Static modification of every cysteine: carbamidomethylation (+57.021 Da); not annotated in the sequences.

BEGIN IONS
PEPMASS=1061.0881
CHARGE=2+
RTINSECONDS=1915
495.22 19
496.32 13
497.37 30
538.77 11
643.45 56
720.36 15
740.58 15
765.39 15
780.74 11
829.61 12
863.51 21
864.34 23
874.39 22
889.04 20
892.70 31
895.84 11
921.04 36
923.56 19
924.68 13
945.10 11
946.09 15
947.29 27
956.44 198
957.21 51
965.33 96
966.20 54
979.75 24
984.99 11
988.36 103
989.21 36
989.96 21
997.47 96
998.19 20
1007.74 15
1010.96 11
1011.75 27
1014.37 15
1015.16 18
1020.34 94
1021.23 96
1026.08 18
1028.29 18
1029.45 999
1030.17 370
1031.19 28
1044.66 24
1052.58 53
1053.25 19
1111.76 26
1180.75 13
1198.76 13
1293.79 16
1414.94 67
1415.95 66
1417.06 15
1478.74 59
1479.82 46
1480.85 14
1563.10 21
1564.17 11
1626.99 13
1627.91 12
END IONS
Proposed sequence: APIGRPSPM[Oxidation]SPWGKPTLGKK (90%)
Elemental formula: C96H157N27O25S
Theoretical neutral mass: 2120.1565 Da
Precursor error: +2.4 ppm
Protein match: Large ribosomal subunit protein uL2 (rplB, A6QJ89)
Measured neutral mass: 2120.162 Da
Peak annotations: y6 (643.45); b19^2 (988.36); y9-NH3 (997.47); y10 (1111.76); b14 (1478.74); b14 M+1 (1479.82)

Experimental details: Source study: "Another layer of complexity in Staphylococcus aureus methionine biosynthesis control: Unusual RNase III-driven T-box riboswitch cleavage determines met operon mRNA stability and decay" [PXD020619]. The sample was taken from Staphylococcus aureus subsp. aureus str. Newman. Conditions of this sample: strain: Newman; material: cells; medium: chemically defined medium without methionine; treatment: methionine addition after methionine deprivation; dose: 10 mM methionine; time: 60 min after methionine addition; method: Orbitrap Elite, label-free. Enzyme used for proteolysis: trypsin. The experiment used CID for fragmentation. Fragment tolerance: 0.5 m/z.